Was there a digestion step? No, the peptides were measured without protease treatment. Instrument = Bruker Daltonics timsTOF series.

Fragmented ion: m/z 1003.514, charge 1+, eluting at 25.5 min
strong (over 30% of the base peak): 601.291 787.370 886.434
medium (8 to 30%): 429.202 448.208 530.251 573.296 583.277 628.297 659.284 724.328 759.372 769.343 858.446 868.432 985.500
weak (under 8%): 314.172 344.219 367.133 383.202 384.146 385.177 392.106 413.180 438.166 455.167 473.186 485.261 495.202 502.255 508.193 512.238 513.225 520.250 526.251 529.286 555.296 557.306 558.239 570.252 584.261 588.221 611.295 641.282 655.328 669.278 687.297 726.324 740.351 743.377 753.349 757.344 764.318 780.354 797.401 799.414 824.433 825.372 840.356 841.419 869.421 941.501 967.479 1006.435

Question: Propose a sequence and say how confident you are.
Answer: KANDTAWVV, probability 99%

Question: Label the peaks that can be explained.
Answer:
- b3, 314.17
- b4, 429.20
- b5, 530.25
- b6, 601.29
- b7, 787.37
- b8, 886.43
- y5-H2O, 557.31
- b5-H2O, 512.24
- b5-NH3, 513.23
- b6-H2O, 583.28
- b6-NH3, 584.26
- b7-H2O, 769.34
- b8-H2O, 868.43
- b8-NH3, 869.42
- a5, 502.26
- a6, 573.30
- a7, 759.37
- a8, 858.45
- p-H2O, 985.50

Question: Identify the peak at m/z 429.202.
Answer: The annotation at m/z 429.202 is b4, which stands for the first 4 residues (KAND), charge 1+.